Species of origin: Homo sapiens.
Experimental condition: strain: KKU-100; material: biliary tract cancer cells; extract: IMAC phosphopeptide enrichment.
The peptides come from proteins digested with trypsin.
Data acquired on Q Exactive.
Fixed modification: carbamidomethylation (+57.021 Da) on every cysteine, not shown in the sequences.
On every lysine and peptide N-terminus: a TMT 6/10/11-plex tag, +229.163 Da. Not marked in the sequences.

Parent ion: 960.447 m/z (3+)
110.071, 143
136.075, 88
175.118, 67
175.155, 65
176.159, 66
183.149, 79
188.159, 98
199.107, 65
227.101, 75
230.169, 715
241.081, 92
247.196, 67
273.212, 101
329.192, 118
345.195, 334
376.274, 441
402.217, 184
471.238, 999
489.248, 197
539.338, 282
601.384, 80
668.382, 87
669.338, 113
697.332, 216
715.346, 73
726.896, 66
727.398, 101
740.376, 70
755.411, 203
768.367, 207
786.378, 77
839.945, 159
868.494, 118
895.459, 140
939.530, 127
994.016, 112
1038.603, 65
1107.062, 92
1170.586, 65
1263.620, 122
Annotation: {"376.274": "y1 +K", "539.338": "y2 +Y", "668.382": "y3 +E", "755.411": "y4 +S", "868.494": "y5 +L", "939.530": "y6 +A", "1038.603": "y7 +V", "726.896": "y10^2+ +REE", "839.945": "y12^2+ +PE", "345.195": "b1 +D", "402.217": "b2 +G", "994.016": "y16-98^2+", "1107.062": "y18-98^2+", "471.238": "b3-98", "697.332": "b5-98", "768.367": "b6-98", "199.107": "int(PE-28)", "227.101": "int(PE)", "136.075": "immonium Y", "230.169": "whole tag", "727.398": "y10^2+ isotope"}
Best match: DGS[+79.9663]PEAPAS[+79.9663]PEREEVALSEYK - secure, 99%
Share of listed intensity explained: 72%
Cleavages seen: 11 of 20
Protein: Microtubule-associated protein 2 (MAP2, P11137)
Location: 1345-1365
Species: Homo sapiens
Precursor neutral mass: 2878.319 Da